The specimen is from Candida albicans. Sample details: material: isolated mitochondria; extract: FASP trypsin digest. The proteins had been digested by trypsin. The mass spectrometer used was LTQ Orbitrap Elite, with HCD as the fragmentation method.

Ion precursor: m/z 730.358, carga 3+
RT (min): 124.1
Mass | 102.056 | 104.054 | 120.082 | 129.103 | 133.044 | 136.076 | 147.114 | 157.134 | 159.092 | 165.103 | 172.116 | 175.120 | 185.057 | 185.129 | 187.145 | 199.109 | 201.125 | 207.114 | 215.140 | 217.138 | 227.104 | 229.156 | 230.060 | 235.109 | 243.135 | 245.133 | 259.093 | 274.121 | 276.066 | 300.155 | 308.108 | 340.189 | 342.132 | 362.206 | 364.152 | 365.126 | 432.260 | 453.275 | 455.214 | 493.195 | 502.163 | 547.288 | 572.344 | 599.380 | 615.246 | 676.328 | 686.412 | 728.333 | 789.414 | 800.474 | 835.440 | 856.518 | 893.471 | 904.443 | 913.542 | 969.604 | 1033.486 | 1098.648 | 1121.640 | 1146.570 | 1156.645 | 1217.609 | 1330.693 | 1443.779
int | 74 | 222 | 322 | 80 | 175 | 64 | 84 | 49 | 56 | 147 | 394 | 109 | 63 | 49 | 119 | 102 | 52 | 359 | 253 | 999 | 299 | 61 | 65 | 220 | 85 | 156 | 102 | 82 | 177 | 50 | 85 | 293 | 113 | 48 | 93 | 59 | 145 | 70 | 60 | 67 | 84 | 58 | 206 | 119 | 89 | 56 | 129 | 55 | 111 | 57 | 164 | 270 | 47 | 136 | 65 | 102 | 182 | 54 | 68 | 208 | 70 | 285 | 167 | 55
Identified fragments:
217.138  a2
340.189  int. PEL
1217.609  y10
104.054  imm(M)
1146.570  y9
1033.486  y8
133.044  imm(C(cam))
1330.693  y11
835.440  y14++
245.133  b2
432.260  y3
904.443  y7
342.132  int. DPE
789.414  y6
175.120  y1
502.163  int. C(cam)DPE
102.056  imm(E)
453.275  int. PELL
455.214  int. DPEL
547.288  y4
676.328  y5
1443.779  y12
Top candidate: MIC(cam)DPELLALEDLEDKER [99%]
Intensity explained: 44% | Bonds covered: 13 of 17 | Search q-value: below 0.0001 | Protein: Amino acid permease/ SLC12A domain-containing protein (GNP2, A0A1D8PU37) | Organism: Candida albicans